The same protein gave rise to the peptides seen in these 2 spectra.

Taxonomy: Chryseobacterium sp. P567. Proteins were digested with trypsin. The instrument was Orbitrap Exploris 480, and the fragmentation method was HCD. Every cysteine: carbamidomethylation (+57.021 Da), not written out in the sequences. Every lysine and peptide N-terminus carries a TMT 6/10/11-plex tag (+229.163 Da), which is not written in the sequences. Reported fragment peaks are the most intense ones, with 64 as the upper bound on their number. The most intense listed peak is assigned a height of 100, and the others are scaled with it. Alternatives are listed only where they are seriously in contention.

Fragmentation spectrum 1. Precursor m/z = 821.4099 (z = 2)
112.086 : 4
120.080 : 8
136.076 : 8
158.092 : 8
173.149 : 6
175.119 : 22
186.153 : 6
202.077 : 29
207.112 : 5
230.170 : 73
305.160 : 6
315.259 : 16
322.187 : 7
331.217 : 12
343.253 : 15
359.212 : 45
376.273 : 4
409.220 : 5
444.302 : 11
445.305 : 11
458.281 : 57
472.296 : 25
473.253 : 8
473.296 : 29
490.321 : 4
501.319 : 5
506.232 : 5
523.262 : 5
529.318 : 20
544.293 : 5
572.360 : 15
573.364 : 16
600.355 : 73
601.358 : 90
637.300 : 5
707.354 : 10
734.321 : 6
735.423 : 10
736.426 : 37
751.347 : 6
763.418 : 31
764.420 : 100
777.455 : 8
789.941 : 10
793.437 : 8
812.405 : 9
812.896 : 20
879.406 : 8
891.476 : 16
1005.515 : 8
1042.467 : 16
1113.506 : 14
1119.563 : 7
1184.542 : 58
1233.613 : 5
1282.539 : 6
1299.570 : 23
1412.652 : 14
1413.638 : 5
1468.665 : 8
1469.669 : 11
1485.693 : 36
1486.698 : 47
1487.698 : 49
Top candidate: LN[+0.9840]AAYQNNNSFR
Posterior probability: 99%
Interpreted peaks: 175.119 -> y1+, 322.187 -> y2+, 409.220 -> y3+, 523.262 -> y4+, 637.300 -> y5+, 751.347 -> y6+, 879.406 -> y7+, 1042.467 -> y8+, 1113.506 -> y9+, 1184.542 -> y10+, 1299.570 -> y11+, 343.253 -> b1+, 458.281 -> b2+, 529.318 -> b3+, 600.355 -> b4+, 763.418 -> b5+, 891.476 -> b6+, 1005.515 -> b7+, 1119.563 -> b8+, 1233.613 -> b9+, 158.092 -> y1-NH3+, 305.160 -> y2-NH3+, 506.232 -> y4-NH3+, 734.321 -> y6-NH3+, 1282.539 -> y11-NH3+, 315.259 -> a1+, 501.319 -> a3+, 572.360 -> a4+, 735.423 -> a5+, 812.405 -> prec-H2O++, 812.896 -> prec-NH3++, 112.086 -> immonium R-NH3, 120.080 -> immonium F, 136.076 -> immonium Y, 230.170 -> tag ion

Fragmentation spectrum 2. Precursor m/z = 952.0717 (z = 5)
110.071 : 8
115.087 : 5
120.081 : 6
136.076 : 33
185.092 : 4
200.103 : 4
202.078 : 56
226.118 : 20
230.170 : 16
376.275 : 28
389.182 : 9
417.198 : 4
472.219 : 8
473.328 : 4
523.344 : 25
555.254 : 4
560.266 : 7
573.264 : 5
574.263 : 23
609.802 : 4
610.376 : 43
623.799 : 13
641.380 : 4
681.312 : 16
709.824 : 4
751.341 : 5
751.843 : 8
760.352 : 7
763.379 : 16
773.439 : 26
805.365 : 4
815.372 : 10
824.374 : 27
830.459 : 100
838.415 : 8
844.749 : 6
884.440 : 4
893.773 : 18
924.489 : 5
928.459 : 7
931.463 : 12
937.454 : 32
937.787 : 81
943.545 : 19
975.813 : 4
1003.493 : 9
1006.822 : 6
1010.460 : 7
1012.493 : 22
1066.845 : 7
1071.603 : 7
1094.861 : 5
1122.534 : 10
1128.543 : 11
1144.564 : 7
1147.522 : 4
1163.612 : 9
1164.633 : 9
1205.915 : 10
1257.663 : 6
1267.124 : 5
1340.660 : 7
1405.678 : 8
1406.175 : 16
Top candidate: YTNTEN[+0.9840]GHVN[+0.9840]GTQPGEKPFFMPQYTTVDAQIGYSFK
Posterior probability: 95%
Interpreted peaks: 376.275 -> y1+, 523.344 -> y2+, 610.376 -> y3+, 773.439 -> y4+, 830.459 -> y5+, 943.545 -> y6+, 1071.603 -> y7+, 1257.663 -> y9+, 838.415 -> b5+, 1010.460 -> b7+, 1147.522 -> b8+, 574.263 -> b8++, 623.799 -> b9++, 681.312 -> b10++, 709.824 -> b11++, 760.352 -> b12++, 824.374 -> b13++, 1144.564 -> b17++, 763.379 -> b17+++, 844.749 -> b19+++, 893.773 -> b20+++, 1405.678 -> b21++, 937.454 -> b21+++, 1012.493 -> b23+++, 1066.845 -> b24+++, 751.341 -> b12-H2O++, 815.372 -> b13-H2O++, 200.103 -> internal AQ, 226.118 -> internal QP, 389.182 -> internal PQY, 417.198 -> internal TTVD, 641.380 -> internal PGEK, 110.071 -> immonium H, 120.081 -> immonium F, 136.076 -> immonium Y, 230.170 -> tag ion, 751.843 -> b12-H2O++ isotope, 937.787 -> b21+++ isotope, 1406.175 -> b21++ isotope

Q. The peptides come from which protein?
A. TonB-dependent siderophore receptor (EU348_12360, A0A411DNI3, Chryseobacterium indologenes).

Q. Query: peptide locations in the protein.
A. LNAAYQNNNSFR (209-220), YTNTENGHVNGTQPGEKPFFMPQYTTVDAQIGYSFK (645-680).

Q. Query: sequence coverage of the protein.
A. Together they cover 48 out of 723 residues (7%).